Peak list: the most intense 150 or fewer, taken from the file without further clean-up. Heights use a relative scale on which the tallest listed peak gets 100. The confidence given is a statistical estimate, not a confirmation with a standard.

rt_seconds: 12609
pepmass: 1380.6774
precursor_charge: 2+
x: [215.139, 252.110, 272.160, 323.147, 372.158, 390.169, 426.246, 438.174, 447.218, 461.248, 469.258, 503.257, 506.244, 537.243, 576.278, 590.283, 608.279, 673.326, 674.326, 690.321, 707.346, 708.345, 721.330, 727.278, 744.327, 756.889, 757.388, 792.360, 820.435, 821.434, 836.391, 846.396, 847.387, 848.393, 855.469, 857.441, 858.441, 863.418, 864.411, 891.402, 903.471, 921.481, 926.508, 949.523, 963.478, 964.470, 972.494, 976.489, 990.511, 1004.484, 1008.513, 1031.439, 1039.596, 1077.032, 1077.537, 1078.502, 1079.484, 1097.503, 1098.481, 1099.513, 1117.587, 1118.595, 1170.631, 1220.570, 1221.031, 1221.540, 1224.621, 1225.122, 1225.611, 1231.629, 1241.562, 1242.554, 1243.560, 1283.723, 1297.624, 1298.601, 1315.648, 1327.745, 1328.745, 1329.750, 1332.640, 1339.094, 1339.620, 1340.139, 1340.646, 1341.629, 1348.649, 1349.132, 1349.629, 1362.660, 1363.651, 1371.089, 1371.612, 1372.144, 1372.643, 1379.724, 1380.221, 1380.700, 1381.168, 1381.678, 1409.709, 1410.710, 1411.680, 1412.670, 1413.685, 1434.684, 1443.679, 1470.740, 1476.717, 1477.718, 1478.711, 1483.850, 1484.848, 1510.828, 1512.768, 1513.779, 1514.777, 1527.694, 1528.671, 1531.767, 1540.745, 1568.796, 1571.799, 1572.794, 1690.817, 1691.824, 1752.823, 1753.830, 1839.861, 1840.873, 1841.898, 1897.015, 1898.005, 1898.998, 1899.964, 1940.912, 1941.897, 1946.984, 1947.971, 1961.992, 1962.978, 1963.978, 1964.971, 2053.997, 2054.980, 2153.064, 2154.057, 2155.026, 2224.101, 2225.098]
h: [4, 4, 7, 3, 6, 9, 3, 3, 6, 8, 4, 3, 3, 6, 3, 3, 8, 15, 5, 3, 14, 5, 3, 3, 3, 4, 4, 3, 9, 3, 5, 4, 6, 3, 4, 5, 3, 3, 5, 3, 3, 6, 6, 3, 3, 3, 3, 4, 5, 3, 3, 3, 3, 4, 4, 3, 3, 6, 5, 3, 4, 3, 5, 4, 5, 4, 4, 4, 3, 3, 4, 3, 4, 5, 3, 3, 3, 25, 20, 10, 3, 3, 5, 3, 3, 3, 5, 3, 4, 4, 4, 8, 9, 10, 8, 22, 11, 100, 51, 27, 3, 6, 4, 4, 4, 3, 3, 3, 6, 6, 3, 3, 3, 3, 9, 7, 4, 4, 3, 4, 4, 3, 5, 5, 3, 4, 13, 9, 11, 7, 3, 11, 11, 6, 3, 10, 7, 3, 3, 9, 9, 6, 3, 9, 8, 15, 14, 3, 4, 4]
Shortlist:
  NHADVAVLTSPDQYSSVLAAMAESAGR	90%
Elemental formula: C116H186N34O42S
Mass error: +7.9 ppm
Matched intensity: 24%
Cleavages seen: 16 of 26
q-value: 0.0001
Measured neutral mass: 2759.340 Da
Residues the ladder does not order: N1-H2, P11-D12, Y14-V17, A22-R27
Explained peaks:
m/z 252.110: b2
m/z 323.147: b3
m/z 438.174: b4
m/z 537.243: b5
m/z 590.283: y6
m/z 608.279: b6
m/z 690.321: b7-NH3
m/z 707.346: b7
m/z 708.345: b7 isotope
m/z 721.330: y7
m/z 792.360: y8
m/z 820.435: b8
m/z 821.434: b8 isotope
m/z 863.418: y9
m/z 903.471: b9-H2O
m/z 921.481: b9
m/z 976.489: y10
m/z 990.511: b10-H2O
m/z 1008.513: b10
m/z 1077.032: y21 2+
m/z 1077.537: y21 2+ isotope
m/z 1231.629: y13-H2O
m/z 1348.649: b13
m/z 1372.144: precursor-NH3 2+
m/z 1372.643: precursor-NH3 2+ isotope
m/z 1412.670: y14
m/z 1413.685: y14 isotope
m/z 1540.745: y15
m/z 1752.823: y17
m/z 1753.830: y17 isotope
m/z 1839.861: y18
m/z 1840.873: y18 isotope
m/z 1940.912: y19
m/z 2053.997: y20
m/z 2153.064: y21
m/z 2154.057: y21 isotope
m/z 2224.101: y22
m/z 2225.098: y22 isotope

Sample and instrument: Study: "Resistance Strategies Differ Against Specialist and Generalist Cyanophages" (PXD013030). Experimental condition: organism: Synechococcus; treatment: cyanophage infection. Peptides were generated by digestion with trypsin. Which instrument and fragmentation? Q Exactive and HCD.